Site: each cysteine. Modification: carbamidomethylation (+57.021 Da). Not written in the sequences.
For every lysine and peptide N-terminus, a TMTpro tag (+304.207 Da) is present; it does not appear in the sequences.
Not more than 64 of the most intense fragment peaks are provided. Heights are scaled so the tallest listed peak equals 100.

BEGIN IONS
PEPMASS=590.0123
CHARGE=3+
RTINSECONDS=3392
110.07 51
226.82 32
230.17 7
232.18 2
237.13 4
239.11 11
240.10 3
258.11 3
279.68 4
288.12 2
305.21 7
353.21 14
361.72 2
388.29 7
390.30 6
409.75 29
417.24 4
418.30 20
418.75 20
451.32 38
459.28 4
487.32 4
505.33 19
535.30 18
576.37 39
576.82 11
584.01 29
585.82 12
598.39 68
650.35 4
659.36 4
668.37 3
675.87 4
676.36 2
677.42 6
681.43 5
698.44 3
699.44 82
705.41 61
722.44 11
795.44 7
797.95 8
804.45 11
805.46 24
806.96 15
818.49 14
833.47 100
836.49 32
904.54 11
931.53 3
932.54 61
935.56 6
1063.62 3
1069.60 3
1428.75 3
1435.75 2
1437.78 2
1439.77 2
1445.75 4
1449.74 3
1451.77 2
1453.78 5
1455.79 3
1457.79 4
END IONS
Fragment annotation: 451.32 is y1 | 598.39 is y2 | 699.44 is y3 | 836.49 is y4 | 418.75 is y4^2 | 935.56 is y5 | 1063.62 is y6 | 675.87 is y9^2 | 418.30 is b1 | 505.33 is b2 | 576.37 is b3 | 705.41 is b4 | 833.47 is b5 | 932.54 is b6 | 1069.60 is b7 | 535.30 is b7^2 | 585.82 is b8^2 | 659.36 is b9^2 | 681.43 is y3-H2O | 818.49 is y4-H2O | 409.75 is y4-H2O^2 | 459.28 is y5-H2O^2 | 487.32 is b2-H2O | 576.82 is b8-H2O^2 | 650.35 is b9-H2O^2 | 390.30 is a1 | 904.54 is a6 | 584.01 is precursor-H2O^3 | 237.13 is int VH | 239.11 is int HT | 240.10 is int EQ-H2O | 258.11 is int EQ | 288.12 is int SAE | 110.07 is immonium H | 305.21 is cleaved tag
Shortlist:
* LSAEQVHTFK | 99%
Modifications: only the fixed ones
Formula: C68[13C]14H132N16[15N]4O22
Calculated mass: 1767.0176 Da
Intensity explained: 80%
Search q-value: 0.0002
Protein: Transcriptional regulator (Bd3830, Q6MGU1)
Organism: Bdellovibrio bacteriovorus
Residues whose order the peaks leave open: none

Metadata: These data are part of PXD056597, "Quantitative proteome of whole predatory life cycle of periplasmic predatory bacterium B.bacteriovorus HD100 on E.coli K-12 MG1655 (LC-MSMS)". Organism(s): Bdellovibrio bacteriovorus HD100. enzyme=trypsin. Mass spectrometer used: Orbitrap Fusion Lumos.